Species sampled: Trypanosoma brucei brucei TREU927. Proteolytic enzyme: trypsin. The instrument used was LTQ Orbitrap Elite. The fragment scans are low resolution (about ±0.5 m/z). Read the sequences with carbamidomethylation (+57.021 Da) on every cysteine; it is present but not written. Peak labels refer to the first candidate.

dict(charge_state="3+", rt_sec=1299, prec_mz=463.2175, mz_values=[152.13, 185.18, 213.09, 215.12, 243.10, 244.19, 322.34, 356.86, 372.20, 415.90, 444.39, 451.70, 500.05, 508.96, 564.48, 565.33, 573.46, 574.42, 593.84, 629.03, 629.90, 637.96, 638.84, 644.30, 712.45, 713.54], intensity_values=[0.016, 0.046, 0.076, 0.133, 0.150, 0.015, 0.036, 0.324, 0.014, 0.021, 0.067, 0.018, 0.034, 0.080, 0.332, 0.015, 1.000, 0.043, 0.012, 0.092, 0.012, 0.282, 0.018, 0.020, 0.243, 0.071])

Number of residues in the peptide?
It contains 11 residues.

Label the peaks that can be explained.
[(322.34, "y2"), (644.30, "y5"), (415.90, "y6++"), (444.39, "y7++"), (508.96, "y8++"), (573.46, "y9++"), (637.96, "y10++"), (243.10, "b2"), (372.20, "b3"), (564.48, "y9-H2O++"), (629.03, "y10-H2O++"), (215.12, "a2")]

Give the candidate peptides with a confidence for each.
LEEEGWGQHFR
How sure: near certain

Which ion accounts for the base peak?
m/z 573.46 corresponds to y9++, i.e. the last 9 residues (EEGWGQHFR), charge 2+.